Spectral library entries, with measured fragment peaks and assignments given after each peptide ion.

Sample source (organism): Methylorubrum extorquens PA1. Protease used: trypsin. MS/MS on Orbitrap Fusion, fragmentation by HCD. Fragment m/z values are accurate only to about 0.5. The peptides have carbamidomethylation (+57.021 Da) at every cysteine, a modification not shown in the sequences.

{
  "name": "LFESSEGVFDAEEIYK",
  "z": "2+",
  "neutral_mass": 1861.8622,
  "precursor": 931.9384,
  "ms2": {"120.2": [45, "immonium F"], "129.2": [14, "y1-H2O"], "147.3": [8, "y1"], "185.2": 9, "199.2": 12, "213.2": 9, "233.1": [100, "a2"], "234.1": 10, "243.1": [10, "b2-H2O"], "261.1": [65, "b2"], "277.1": 16, "310.1": [26, "y2"], "346.2": 8, "354.2": 9, "381.2": 8, "390.2": [27, "b3"], "423.3": [14, "y3"], "433.3": 13, "442.3": 10, "454.2": 13, "459.2": [8, "b4-H2O"], "463.0": 10, "508.1": [8, "y8²⁺"], "528.3": 12, "529.3": 10, "538.6": 9, "552.3": [11, "y4"], "589.3": 10, "629.9": 14, "638.5": 8, "677.5": 8, "681.4": [9, "y5"], "682.4": 11, "719.1": 10, "752.4": [18, "y6"], "765.4": 14, "768.6": 10, "802.7": 9, "804.4": 11, "809.4": 8, "821.5": 10, "826.1": 9, "849.3": 9, "867.5": [46, "y7"], "868.6": [10, "y7 isotope"], "900.8": 8, "918.4": 8, "924.9": 14, "959.4": 10, "1014.5": [65, "y8"], "1015.6": [29, "y8 isotope"], "1017.5": 8, "1026.4": 12, "1053.0": 12, "1102.6": 9, "1113.7": [20, "y9"], "1126.8": 10, "1170.6": [57, "y10"], "1173.9": 11, "1299.7": [11, "y11"], "1332.9": 8, "1350.9": 9, "1473.8": [19, "y13"], "1602.8": [17, "y14"]}
}
ID confidence: 0.99

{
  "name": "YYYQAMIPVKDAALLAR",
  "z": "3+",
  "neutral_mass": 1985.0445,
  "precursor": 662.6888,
  "ms2": {"120.2": 11, "129.2": 11, "136.1": [82, "immonium Y"], "137.2": 10, "143.2": 9, "159.2": 7, "175.2": [8, "y1"], "181.1": 10, "197.1": 8, "203.1": 7, "233.3": 7, "261.2": 9, "292.1": 8, "299.1": [96, "a2"], "300.1": 11, "316.1": 13, "327.1": [33, "b2"], "328.1": 12, "363.1": 12, "364.1": 10, "399.3": 8, "429.2": [11, "y8²⁺"], "444.2": 7, "472.3": [15, "y4"], "481.3": 8, "494.2": 14, "518.5": [9, "y10-H2O²⁺"], "527.5": [53, "y10²⁺"], "542.9": 12, "543.5": [9, "y5"], "554.2": [7, "y15³⁺"], "574.2": 7, "579.3": 8, "584.3": [35, "y11²⁺"], "605.4": 24, "607.3": 9, "614.5": [11, "y6"], "669.1": 7, "685.3": [59, "y13²⁺"], "688.0": 9, "713.6": [22, "b12-H2O²⁺"], "729.5": [9, "y7"], "740.7": 22, "745.9": 10, "749.2": [43, "y14²⁺"], "750.4": 7, "760.9": 7, "777.5": 8, "784.6": 8, "813.7": 18, "815.8": 10, "821.5": [7, "y15-H2O²⁺"], "822.5": 8, "830.8": [100, "y15²⁺"], "831.7": 11, "855.5": 12, "857.7": [13, "y8"], "858.4": 7, "879.3": 8, "912.5": 21, "994.7": 8, "1053.7": [73, "y10"], "1054.6": [39, "y10 isotope"], "1065.6": 9}
}
ID confidence: 0.99

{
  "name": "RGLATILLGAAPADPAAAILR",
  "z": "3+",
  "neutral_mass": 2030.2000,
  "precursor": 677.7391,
  "ms2": {"120.2": 21, "129.1": [18, "a1"], "169.0": 18, "171.1": 10, "175.2": [17, "y1"], "177.2": 11, "212.1": 12, "284.1": 30, "285.2": 11, "355.2": 10, "356.1": 14, "363.3": [58, "b7²⁺"], "364.2": 9, "414.3": 14, "419.9": [41, "b8²⁺"], "420.9": 11, "434.3": 15, "439.3": 12, "448.5": [100, "b9²⁺"], "449.3": 10, "484.0": [25, "b10²⁺"], "498.0": [69, "y10²⁺"], "499.0": 15, "534.1": 11, "547.7": 9, "599.0": 21, "612.4": [26, "b6"], "613.4": 16, "614.5": 12, "615.4": 10, "627.5": 13, "638.4": 13, "660.5": 11, "666.2": 9, "672.0": [17, "parent-H2O³⁺"], "673.2": 10, "697.6": 10, "711.5": [91, "y7"], "712.5": [46, "y7 isotope"], "713.3": 11, "725.5": [54, "b7"], "726.4": 36, "727.5": 11, "756.3": 13, "757.5": 10, "800.0": 20, "826.5": [22, "y8"], "827.5": 25, "838.6": [11, "b8"], "864.2": 10, "880.0": 10, "895.6": [34, "b9"], "896.7": [22, "b9 isotope"], "897.6": 11, "928.8": 11, "966.7": [17, "b10"], "967.7": [11, "b10 isotope"], "994.6": [97, "y10"], "995.6": [73, "y10 isotope"], "996.6": 11, "1009.8": 16, "1037.7": [30, "b11"], "1038.7": [15, "b11 isotope"], "1066.8": 11}
}
ID confidence: 0.99